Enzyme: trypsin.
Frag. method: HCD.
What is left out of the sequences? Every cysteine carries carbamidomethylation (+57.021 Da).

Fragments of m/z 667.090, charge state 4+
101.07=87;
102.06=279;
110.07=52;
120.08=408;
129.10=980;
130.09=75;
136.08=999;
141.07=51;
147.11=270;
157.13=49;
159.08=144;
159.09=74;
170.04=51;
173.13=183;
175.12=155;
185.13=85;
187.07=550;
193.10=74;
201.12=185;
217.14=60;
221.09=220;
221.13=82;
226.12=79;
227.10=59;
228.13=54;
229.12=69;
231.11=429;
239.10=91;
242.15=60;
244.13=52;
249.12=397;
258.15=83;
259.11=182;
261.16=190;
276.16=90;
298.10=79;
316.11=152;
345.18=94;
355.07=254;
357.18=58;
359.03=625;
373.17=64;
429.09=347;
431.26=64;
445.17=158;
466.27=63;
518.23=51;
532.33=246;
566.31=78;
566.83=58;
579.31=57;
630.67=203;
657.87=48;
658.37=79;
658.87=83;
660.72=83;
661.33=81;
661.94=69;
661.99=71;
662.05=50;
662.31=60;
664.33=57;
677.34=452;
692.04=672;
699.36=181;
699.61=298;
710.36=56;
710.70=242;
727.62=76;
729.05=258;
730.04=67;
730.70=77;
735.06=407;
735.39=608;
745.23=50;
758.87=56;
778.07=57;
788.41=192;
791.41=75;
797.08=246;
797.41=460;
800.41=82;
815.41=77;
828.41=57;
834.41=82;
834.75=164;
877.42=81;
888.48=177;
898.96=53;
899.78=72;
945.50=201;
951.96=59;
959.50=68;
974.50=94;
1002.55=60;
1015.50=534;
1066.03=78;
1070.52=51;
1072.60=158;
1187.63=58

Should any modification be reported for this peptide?
No.

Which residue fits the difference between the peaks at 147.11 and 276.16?
Delta = 129.05; match: glutamate (E) (residue mass 129.04).

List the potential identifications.
EFGEEALNSLQKTSAEKREIEEK
Posterior probability: 99%

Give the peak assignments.
- 147.11: y1
- 276.16: y2
- 466.27: y7²⁺
- 566.31: y9²⁺
- 788.41: y13²⁺
- 888.48: y15²⁺
- 945.50: y16²⁺
- 630.67: y16³⁺
- 692.04: y18³⁺
- 735.06: y19³⁺
- 778.07: y20³⁺
- 797.08: y21³⁺
- 129.10: y1-H2O
- 130.09: y1-NH3
- 258.15: y2-H2O
- 259.11: b2-H2O
- 445.17: b4-H2O
- 758.87: b14-H2O²⁺
- 102.06: a1
- 249.12: a2
- 298.10: int GEE-H2O
- 316.11: int GEE
- 101.07: imm. Q
- 120.08: imm. F
- 735.39: y19³⁺+i
- 797.41: y21³⁺+i

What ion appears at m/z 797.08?
The peak at m/z 797.08 is assigned to y21³⁺, which represents the last 21 residues (GEEALNSLQKTSAEKREIEEK), charge 3+.

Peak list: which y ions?
y1, y2, y7, y9, y13, y15, y16, y18, y19, y20 and y21.

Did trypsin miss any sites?
3 altogether: after K12, K17 and R18.

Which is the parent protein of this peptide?
ADP-ribose pyrophosphatase, mitochondrial (NUDT9, Q9BW91), residues 230 to 252.